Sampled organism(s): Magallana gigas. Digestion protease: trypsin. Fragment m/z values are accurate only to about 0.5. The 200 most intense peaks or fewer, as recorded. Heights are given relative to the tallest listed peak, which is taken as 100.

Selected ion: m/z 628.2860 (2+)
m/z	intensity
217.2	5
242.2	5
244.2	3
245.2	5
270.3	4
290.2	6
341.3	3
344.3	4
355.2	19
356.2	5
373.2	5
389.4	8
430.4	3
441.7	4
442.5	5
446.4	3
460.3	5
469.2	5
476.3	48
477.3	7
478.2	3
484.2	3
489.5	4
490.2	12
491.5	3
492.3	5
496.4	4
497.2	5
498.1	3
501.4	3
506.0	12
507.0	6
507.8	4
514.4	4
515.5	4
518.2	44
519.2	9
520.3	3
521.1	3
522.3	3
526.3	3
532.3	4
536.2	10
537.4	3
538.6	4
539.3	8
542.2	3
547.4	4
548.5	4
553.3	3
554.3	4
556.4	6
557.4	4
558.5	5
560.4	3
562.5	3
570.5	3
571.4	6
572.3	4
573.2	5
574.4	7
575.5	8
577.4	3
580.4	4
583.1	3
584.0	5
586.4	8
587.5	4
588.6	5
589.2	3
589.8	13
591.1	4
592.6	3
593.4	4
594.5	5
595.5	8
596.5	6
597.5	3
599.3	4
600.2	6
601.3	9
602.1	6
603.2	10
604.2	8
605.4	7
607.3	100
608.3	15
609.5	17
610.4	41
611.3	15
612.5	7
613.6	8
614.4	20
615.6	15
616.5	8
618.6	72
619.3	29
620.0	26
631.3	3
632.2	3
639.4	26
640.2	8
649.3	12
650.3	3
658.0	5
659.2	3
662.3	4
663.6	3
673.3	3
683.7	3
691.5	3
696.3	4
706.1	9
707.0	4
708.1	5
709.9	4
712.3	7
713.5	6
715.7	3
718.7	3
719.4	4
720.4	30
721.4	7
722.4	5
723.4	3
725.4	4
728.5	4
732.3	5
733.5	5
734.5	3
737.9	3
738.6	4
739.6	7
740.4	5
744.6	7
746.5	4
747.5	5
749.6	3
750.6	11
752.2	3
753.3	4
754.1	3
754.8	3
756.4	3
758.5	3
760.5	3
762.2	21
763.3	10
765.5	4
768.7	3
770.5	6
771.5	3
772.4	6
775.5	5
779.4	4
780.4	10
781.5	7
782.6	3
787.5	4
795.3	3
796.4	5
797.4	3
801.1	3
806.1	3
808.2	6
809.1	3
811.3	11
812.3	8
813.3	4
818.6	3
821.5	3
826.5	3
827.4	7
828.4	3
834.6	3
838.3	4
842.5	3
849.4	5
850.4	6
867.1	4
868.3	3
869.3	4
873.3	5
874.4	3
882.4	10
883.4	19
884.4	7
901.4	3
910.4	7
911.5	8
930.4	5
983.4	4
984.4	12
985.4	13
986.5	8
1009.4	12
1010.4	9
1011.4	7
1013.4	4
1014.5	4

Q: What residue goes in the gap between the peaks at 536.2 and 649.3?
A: Gap 113.1: leucine or isoleucine (L/I), residue mass 113.1.

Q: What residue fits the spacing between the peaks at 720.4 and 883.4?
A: The peaks are 163.0 apart, matching tyrosine (Y) with residue mass 163.1.

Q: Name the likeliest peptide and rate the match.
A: EDQYIMSVDR
Match confidence: 99%

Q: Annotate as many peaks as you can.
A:
  290.2 y2
  476.3 y4
  607.3 y5
  720.4 y6
  883.4 y7
  245.2 b2
  536.2 b4
  649.3 b5
  780.4 b6
  355.2 b3-H2O
  518.2 b4-H2O
  619.3 precursor-H2O^2+
  477.3 y4 13C
  608.3 y5 13C
  650.3 b5 13C
  721.4 y6 13C
  884.4 y7 13C

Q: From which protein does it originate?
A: Kynurenine 3-monooxygenase (KMO, A0A8W8HU96), residues 99 to 108; number of other genes with the same peptide: 1.

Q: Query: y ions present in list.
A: y2, y4, y5, y6 and y7.